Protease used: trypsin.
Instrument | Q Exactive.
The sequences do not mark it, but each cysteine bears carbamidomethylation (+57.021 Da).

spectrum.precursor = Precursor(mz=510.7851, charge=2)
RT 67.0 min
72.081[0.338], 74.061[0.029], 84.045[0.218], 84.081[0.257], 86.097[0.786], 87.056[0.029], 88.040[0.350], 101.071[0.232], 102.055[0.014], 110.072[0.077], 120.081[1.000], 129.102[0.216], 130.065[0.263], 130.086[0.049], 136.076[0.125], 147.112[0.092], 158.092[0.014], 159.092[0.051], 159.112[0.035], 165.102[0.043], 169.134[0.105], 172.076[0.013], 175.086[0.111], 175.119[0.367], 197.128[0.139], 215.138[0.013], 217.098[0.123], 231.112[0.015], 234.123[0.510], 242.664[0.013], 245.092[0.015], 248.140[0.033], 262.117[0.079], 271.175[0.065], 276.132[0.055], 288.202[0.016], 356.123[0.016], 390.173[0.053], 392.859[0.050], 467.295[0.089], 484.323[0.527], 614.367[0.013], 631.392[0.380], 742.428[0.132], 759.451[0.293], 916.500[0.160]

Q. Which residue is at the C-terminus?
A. R (arginine).

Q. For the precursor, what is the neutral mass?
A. In daltons, 1019.556, from (m/z − 1.00728) × 2.

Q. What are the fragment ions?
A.
72.081: immonium V
84.045: immonium Q-NH3
86.097: immonium L/I
87.056: a(1)
101.071: immonium Q
120.081: immonium F
158.092: y(1)-NH3
169.134: PV-CO internal
175.119: y(1)
197.128: PV internal
234.123: a(2)
242.664: y(4) 2+
245.092: b(2)-NH3
248.140: FQ-CO internal
262.117: b(2)
271.175: y(2)-NH3
276.132: FQ internal
288.202: y(2)
390.173: b(3)
467.295: y(4)-NH3
484.323: y(4)
614.367: y(5)-NH3
631.392: y(5)
742.428: y(6)-NH3
759.451: y(6)

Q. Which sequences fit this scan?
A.
1. NFQFPVLR - high, 99%

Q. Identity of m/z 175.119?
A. At m/z 175.119: y(1), corresponding to the last residue (R), charge 1+.

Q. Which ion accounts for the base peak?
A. The ion immonium F accounts for m/z 120.081: the immonium ion of phenylalanine.